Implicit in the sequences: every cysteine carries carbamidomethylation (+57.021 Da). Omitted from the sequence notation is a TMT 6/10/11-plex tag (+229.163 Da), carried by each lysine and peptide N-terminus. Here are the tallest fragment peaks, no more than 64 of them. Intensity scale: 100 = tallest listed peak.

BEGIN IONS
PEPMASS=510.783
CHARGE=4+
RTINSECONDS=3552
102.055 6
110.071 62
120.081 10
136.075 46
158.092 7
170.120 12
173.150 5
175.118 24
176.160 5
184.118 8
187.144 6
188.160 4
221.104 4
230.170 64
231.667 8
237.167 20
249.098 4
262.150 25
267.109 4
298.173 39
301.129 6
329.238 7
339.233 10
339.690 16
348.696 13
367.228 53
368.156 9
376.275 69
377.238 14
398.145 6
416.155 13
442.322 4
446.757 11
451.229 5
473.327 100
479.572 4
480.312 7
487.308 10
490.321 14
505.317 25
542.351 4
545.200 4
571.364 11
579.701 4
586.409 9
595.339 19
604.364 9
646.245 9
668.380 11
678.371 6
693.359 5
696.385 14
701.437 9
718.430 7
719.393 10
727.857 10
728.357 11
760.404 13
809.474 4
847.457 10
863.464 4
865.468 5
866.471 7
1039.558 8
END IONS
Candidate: HLDTLTEHYDIPK (confidence 99%)
Modifications: only the fixed ones; Monoisotopic mass: 2039.1093 Da; Share of listed intensity explained: 68%; Bond coverage: 10 of 12; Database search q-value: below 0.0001; Protein match: Protein FAM32A (Fam32a, Q9CR80); Organism: Mus musculus; Residues whose order the peaks leave open: T6-E7, H8-Y9
Annotated peaks: 376.275 [y(1)] | 473.327 [y(2)] | 237.167 [y(2)²⁺] | 586.409 [y(3)] | 701.437 [y(4)] | 367.228 [b(1)] | 184.118 [b(1)²⁺] | 480.312 [b(2)] | 595.339 [b(3)] | 298.173 [b(3)²⁺] | 696.385 [b(4)] | 348.696 [b(4)²⁺] | 809.474 [b(5)] | 1039.558 [b(7)] | 727.857 [b(10)²⁺] | 678.371 [b(4)-H2O] | 339.690 [b(4)-H2O²⁺] | 446.757 [b(6)-H2O²⁺] | 339.233 [a(1)] | 249.098 [int(EH-H2O)] | 267.109 [int(EH)] | 301.129 [int(HY)] | 368.156 [int(TEH)] | 416.155 [int(HYD)] | 545.200 [int(EHYD)] | 102.055 [Imm-E] | 110.071 [Imm-H] | 136.075 [Imm-Y] | 230.170 [tag ion] | 728.357 [b(10)²⁺+i]

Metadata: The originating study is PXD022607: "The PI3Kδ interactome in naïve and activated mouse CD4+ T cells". Sample: Mus musculus. The sample: material: CD4+ T cell blasts; extract: streptavidin affinity purification; mixed: p110δ-AviTag vs control pull-down, unstimulated vs TCR-stimulated. Protein cleavage by trypsin. Mass spectrometer Q Exactive Plus, fragmentation HCD.